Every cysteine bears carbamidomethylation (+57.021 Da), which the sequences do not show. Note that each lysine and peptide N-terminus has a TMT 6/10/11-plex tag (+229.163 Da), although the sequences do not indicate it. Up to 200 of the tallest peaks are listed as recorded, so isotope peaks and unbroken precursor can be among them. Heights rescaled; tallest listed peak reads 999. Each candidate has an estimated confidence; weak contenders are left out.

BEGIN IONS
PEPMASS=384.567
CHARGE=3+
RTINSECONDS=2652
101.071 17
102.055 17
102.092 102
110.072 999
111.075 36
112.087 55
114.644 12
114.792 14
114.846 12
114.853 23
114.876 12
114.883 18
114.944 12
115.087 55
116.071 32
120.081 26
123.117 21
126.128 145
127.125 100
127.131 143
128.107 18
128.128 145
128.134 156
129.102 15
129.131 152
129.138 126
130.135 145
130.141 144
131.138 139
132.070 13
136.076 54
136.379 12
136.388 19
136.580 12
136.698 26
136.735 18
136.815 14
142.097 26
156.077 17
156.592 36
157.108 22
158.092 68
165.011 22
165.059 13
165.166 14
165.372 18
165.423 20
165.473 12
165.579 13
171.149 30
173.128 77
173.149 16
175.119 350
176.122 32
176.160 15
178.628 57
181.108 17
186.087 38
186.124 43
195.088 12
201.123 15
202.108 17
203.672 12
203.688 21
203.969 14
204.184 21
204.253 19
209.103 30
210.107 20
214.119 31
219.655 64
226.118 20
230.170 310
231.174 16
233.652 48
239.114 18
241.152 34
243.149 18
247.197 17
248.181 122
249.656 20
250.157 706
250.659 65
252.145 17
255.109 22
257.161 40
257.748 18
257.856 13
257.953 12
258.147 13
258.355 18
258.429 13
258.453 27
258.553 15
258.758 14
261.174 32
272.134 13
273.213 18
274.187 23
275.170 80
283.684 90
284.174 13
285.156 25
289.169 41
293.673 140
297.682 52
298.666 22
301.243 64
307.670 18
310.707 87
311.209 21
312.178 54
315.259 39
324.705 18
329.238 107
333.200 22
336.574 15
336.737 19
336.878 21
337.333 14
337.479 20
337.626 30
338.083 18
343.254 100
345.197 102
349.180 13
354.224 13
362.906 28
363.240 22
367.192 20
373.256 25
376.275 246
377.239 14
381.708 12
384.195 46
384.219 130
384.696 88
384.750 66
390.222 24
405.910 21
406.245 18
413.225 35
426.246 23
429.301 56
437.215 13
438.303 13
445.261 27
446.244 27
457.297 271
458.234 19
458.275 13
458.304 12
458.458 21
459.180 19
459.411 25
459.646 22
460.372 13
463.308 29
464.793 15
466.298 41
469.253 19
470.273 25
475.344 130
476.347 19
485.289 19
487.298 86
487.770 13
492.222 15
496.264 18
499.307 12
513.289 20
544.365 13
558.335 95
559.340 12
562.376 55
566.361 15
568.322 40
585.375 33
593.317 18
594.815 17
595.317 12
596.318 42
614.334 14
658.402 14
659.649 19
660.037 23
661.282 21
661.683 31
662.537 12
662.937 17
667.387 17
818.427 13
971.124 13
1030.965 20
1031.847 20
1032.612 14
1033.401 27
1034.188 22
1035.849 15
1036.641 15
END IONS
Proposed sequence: LNHANVVR
Est. probability: 0.99
Modified residues: only the fixed ones | Calculated mass: 1150.6774 Da | Backbone bonds with an ion: 7 of 7 | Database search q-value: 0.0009
Interpreted peaks: imm H (110.072); imm H iso1 (111.075); imm R-NH3 (112.087); tag reporter (126.128); tag reporter (127.125); tag reporter (127.131); tag reporter (128.128); tag reporter (128.134); tag reporter (129.131); tag reporter (129.138); tag reporter (130.135); tag reporter (130.141); tag reporter (131.138); y1-H2O (157.108); y1-NH3 (158.092); y1 (175.119); y1 iso1 (176.122); intact tag (230.170); intact tag iso1 (231.174); y2-NH3 (257.161); y2 (274.187); ANV internal (285.156); b3-NH3++ (289.169); b3++ (297.682); a1 (315.259); b4++ (333.200); b1 (343.254); y3 (373.256); b5-NH3++ (381.708); b5++ (390.222); a2 (429.301); b2 (457.297); b2 iso1 (458.304); y4-NH3 (470.273); y4 (487.298); y5 (558.335); y5 iso1 (559.340); a3 (566.361)

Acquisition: The sample under study is from Mus musculus. The sample: material: primary lung fibroblasts; tmt channels: control, hypoosmotic, hyperosmotic, low temperature, high temperature (duplicates) mixed in one run. The proteins underwent trypsin digestion. Acquisition: HCD on Q Exactive.